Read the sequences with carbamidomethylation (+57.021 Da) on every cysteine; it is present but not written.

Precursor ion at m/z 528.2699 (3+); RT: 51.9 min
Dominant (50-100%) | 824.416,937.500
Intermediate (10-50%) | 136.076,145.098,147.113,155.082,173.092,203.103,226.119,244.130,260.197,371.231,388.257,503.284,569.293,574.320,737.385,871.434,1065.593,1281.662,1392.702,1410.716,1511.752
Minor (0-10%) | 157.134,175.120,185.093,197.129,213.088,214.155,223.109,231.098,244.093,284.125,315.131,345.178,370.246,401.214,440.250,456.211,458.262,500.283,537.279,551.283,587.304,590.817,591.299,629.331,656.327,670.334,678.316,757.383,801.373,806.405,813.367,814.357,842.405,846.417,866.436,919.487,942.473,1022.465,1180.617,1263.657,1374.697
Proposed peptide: ATETDKLSYADQLK, 99%
Modifications: none; Chemical formula: C68H111N17O26; Mass error: -0.5 ppm; Backbone bonds with an ion: 13 of 13; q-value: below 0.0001; Source protein: Uncharacterized protein (g.13433, A0A1B6FN23); Residues: 170-183; Order not fixed by the main ion series: none
Peak identities:
m/z 824.416: y7
m/z 937.500: y8
m/z 1392.702: y12-H2O
m/z 574.320: y5
m/z 1281.662: y11
m/z 737.385: y6
m/z 1410.716: y12
m/z 1065.593: y9
m/z 145.098: a2
m/z 136.076: immonium Y
m/z 173.092: b2
m/z 503.284: y4
m/z 147.113: y1
m/z 1511.752: y13
m/z 260.197: y2
m/z 203.103: int TE-CO
m/z 388.257: y3
m/z 371.231: y3-NH3
m/z 244.130: int DK
m/z 155.082: b2-H2O
m/z 231.098: int TE
m/z 315.131: int ADQ
m/z 345.178: int TDK
m/z 458.262: int TDKL
m/z 1263.657: y11-H2O
m/z 590.817: y10++
m/z 806.405: y7-H2O
m/z 213.088: int TE-H2O
m/z 284.125: b3-H2O
m/z 919.487: y8-H2O
m/z 846.417: b8
m/z 370.246: y3-H2O
m/z 244.093: int DQ
m/z 1180.617: y10

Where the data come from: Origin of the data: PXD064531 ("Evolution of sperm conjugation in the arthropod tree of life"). The sample: organism: Cuerna striata; material: spermatostyles (pooled from several males); extract: SDS-PAGE gel slice, in-gel tryptic digest; fraction: gel slice 3. Proteins were digested with trypsin. MS instrument: Orbitrap Fusion Lumos.